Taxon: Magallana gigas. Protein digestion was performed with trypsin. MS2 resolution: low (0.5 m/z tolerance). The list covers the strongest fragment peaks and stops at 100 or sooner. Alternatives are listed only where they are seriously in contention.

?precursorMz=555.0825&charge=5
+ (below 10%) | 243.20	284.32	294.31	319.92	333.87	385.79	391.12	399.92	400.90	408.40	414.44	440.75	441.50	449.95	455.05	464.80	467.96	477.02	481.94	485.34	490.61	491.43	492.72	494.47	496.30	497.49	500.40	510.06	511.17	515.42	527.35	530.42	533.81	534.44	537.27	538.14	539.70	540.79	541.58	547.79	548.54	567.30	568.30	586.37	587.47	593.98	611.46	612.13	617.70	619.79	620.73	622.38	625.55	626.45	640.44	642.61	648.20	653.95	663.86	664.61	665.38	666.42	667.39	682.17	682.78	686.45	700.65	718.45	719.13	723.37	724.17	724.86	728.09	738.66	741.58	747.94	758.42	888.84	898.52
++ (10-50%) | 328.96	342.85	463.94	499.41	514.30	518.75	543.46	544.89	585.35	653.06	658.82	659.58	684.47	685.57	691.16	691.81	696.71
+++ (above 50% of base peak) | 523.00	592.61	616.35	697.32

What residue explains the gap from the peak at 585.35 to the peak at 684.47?
Between the peaks lies a gap of 99.12, matching valine (V), for which the residue mass is 99.07.

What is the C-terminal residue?
K (lysine).

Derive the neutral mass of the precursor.
2770.376 Da, where the mass equals 5 times (m/z − 1.00728).

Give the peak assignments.
294.31 [y2], 616.35 [y16+++], 658.82 [y17+++], 514.30 [b4], 585.35 [b5], 684.47 [b6], 342.85 [b6++], 399.92 [b7++], 463.94 [b8++], 499.41 [b9++], 666.42 [b6-H2O], 592.61 [y15+++ or b11++], 696.71 [y18+++ or b13-H2O++], 515.42 [b4 M+1], 586.37 [b5 M+1], 667.39 [b6-H2O M+1]

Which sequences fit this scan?
- ERVEAVNQADAIIHDTESKLEEFK	99%

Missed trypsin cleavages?
Total missed: 2 (after R2 and K19).

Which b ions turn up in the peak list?
b4, b5, b6, b7, b8 and b9.

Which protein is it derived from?
Stress-70 protein, mitochondrial (CGI_10016162, K1P9D0), residues 593 to 616; the same sequence is also encoded elsewhere (other genes: 7).